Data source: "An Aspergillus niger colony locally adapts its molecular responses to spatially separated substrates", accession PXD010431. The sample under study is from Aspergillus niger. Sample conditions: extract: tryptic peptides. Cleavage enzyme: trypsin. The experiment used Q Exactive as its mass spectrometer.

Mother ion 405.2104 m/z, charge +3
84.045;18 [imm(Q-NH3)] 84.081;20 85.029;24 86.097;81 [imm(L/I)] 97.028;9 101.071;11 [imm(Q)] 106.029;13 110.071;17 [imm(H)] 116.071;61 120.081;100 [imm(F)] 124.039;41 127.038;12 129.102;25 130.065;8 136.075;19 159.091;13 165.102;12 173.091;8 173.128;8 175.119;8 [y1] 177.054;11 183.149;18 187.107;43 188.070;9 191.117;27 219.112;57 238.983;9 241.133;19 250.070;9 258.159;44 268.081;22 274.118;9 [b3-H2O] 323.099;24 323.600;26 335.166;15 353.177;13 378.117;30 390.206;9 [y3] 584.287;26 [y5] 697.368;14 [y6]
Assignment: GSFQPLGHQSR (prob. 0.40) / something else (prob. 0.60)
Observed mass: 1212.609 Da